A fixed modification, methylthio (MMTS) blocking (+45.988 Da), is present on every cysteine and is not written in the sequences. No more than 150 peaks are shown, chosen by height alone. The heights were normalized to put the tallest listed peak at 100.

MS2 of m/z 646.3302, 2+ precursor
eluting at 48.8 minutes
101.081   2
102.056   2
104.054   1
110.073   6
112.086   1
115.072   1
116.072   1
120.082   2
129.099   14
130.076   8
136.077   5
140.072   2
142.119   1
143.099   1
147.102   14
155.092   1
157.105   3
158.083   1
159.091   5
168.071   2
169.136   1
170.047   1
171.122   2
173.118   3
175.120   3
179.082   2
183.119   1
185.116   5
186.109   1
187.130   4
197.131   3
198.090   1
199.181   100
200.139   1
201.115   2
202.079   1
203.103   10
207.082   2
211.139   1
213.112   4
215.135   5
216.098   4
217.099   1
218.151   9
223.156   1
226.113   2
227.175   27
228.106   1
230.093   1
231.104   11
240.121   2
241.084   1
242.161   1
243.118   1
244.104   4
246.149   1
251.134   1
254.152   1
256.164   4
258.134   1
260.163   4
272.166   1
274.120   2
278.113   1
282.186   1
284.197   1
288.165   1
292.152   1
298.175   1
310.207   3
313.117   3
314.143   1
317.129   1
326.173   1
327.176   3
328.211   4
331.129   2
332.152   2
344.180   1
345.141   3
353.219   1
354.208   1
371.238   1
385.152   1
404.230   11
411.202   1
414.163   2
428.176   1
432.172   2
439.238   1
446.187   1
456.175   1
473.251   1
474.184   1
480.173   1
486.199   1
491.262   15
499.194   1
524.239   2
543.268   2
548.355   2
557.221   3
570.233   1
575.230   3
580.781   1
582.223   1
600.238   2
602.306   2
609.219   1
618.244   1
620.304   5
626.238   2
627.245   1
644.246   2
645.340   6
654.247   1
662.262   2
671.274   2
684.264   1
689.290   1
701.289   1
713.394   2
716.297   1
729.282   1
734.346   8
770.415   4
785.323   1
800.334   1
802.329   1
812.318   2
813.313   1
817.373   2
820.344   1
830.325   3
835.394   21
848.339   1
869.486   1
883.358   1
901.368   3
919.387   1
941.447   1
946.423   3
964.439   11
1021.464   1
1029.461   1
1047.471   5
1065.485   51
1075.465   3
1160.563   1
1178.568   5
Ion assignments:
218.151: y2
404.230: y3
491.262: y4
620.304: y5
734.346: y6
835.394: y7
964.439: y8
1065.485: y9
1178.568: y10
227.175: b2
200.139: y2-H2O
473.251: y4-H2O
946.423: y8-H2O
1047.471: y9-H2O
524.239: y9-H2O++
1160.563: y10-H2O
580.781: y10-H2O++
199.181: a2
216.098: internal-TN
274.120: internal-SW
326.173: internal-ITE-H2O
344.180: internal-ITE
345.141: internal-ETN
432.172: internal-TNES
446.187: internal-TETN
474.184: internal-ETNE
102.056: immonium E
159.091: immonium W
217.099: internal-TN isotope
Shortlist: {"IITETNESWAK": 0.99}
Formula: C57H90N14O20
Calculated mass: 1290.6456 Da
Precursor error: +0.2 ppm
Explained intensity: 54%
Cleavages seen: 9 of 10
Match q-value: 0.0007
Observed mass: 1290.646 Da

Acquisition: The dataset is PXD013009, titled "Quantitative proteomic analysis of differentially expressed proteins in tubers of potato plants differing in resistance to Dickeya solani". The material is from Solanum tuberosum. Sample conditions: material: tuber tissue. The digestion used trypsin. Which instrument? Q Exactive.